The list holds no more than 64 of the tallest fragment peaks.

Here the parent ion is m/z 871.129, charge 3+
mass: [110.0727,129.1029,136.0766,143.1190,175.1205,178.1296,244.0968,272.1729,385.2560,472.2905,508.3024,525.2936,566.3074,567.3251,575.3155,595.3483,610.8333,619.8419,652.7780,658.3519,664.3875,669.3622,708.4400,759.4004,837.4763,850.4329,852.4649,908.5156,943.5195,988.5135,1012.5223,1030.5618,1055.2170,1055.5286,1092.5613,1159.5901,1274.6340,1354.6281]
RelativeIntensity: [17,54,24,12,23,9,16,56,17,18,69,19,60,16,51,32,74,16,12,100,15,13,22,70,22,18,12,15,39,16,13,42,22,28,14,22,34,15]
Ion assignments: 175.1205 y1 | 272.1729 y2 | 385.2560 y3 | 472.2905 y4 | 595.3483 b6 | 658.3519 y6 | 708.4400 b7 | 759.4004 y7 | 837.4763 b8 | 908.5156 b9 | 943.5195 y9 | 1030.5618 y10 | 1159.5901 y11 | 1274.6340 y12
Sequence: IPVDAVIEAGTTAVDESALTGESLPR (0.99)
Modified residues: none | Monoisotopic mass: 2610.3388 Da | Intensity explained: 46% | Backbone bonds with an ion: 14 of 25 | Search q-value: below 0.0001 | Measured neutral mass: 2610.365 Da

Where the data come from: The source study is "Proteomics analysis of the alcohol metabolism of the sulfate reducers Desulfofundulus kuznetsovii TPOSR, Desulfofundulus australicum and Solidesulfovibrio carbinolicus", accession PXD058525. Recorded for this sample: material: cells; genotype: wild type; treatment: electron donor: ethanol; dose: 20 mM; medium: sulfate basal medium with cobalt and vitamin B12; time: mid-exponential phase. Digestion of the proteins employed trypsin. Mass spectrometer Orbitrap Exploris 480, fragmentation HCD.